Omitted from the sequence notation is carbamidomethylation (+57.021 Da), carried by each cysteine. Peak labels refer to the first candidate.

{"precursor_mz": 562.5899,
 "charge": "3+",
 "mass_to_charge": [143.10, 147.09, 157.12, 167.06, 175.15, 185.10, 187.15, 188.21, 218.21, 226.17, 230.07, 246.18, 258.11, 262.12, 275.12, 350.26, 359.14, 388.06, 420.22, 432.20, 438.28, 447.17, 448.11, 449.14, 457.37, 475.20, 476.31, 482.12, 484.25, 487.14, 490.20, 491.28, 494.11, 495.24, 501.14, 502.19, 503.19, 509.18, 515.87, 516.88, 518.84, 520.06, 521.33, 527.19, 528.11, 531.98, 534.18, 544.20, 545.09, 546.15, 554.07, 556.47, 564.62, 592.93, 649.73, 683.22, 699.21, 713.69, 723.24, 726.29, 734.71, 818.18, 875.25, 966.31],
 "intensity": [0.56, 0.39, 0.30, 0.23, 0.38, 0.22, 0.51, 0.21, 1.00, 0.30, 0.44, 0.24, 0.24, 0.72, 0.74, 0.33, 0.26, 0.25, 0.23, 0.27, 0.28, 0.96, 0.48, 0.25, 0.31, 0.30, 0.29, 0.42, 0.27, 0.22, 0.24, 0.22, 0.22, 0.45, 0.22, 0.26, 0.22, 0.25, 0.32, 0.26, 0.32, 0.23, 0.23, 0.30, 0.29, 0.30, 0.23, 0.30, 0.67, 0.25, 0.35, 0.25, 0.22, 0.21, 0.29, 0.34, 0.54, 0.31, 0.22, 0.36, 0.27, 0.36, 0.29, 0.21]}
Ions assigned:
y1 +K: 147.09
y2 +A: 218.21
y3(2+) +D: 167.06
y6 +HND: 699.21
y6(2+): 350.26
y12(2+): 649.73
b2 +CN: 275.12
b3 +I: 388.06
b9(2+): 494.11
b13(2+): 734.71
y5-H2O: 544.20
b2-NH3: 258.11
Proposed peptide: CNIDKDGAIHNDDAK [99%]
Modified residues: only the fixed ones
Chemical formula: C67H108N22O27S
Mass error: +0.2 ppm
Matched intensity: 22%

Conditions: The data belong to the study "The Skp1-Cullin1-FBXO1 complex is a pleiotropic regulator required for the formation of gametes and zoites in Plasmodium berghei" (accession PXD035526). This sample is of Plasmodium berghei anka origin. Conditions of this sample: strain: ANKA; extract: anti-HA co-immunoprecipitation. MS2 resolution: low (0.5 m/z tolerance).